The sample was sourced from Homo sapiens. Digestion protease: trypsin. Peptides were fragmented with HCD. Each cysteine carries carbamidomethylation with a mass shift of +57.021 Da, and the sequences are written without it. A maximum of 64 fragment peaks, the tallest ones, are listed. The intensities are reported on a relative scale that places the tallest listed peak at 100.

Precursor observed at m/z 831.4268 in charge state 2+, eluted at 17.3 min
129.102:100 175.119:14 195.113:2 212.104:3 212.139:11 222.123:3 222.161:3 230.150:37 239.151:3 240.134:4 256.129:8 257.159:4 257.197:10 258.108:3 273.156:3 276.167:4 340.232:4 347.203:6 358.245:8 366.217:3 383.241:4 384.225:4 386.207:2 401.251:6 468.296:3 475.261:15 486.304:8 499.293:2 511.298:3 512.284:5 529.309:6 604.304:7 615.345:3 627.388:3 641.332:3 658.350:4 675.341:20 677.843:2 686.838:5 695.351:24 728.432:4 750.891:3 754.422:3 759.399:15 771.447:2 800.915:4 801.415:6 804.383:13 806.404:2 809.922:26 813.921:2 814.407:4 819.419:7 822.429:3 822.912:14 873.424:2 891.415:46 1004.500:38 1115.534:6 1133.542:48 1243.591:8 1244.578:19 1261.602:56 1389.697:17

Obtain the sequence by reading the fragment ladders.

The precursor sits at m/z 831.4268 with charge 2+, so the neutral mass is 1660.839 Da.

y ions, from the C-terminus, starting at water plus a proton (19.018):
y1 175.119: +156.101 = R
y2 276.167: +101.048 = T
y3 347.203: +71.036 = A
y4 475.261: +128.058 = Q
y5 604.304: +129.043 = E
y6 675.341: +71.037 = A
y7 804.383: +129.042 = E
y8 891.415: +87.032 = S
y9 1004.500: +113.085 = L/I
y10 1133.542: +129.042 = E
y11 1261.602: +128.060 = Q
y12 1389.697: +128.095 = K
Gap from the last y ion to MH+: 272.15 = a stretch of undetermined residues

b series, read from the N-terminus, beginning at a proton (1.007):
b ion 273.156: +272.149 = a stretch of undetermined residues
b ion 401.251: +128.095 = K
b ion 529.309: +128.058 = Q
b ion 658.350: +129.041 = E

Together the steps give [272.149]KQELSEAEQATR, with each open stretch written as its mass. Read L as L or I.

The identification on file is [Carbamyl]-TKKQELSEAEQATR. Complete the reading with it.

272.149 Da is [Carbamyl]-TK, whose residues add up to 272.148.
The whole peptide comes to 1660.838 Da, against 1660.839 measured.

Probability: 99%
Fragment assignments:
175.119,y1
256.129,b2-NH3
257.159,internal KQ
257.197,internal KK
258.108,internal QE
273.156,b2
276.167,y2
347.203,y3
383.241,b3-H2O
384.225,b3-NH3
401.251,b3
475.261,y4
511.298,b4-H2O
512.284,b4-NH3
529.309,b4
604.304,y5
658.350,b5
675.341,y6
686.838,y12-NH3²⁺
695.351,y12²⁺
750.891,y13-NH3²⁺
759.399,y13²⁺
804.383,y7
822.912,precursor-NH3²⁺
891.415,y8
1004.500,y9
1115.534,y10-H2O
1133.542,y10
1243.591,y11-H2O
1244.578,y11-NH3
1261.602,y11
1389.697,y12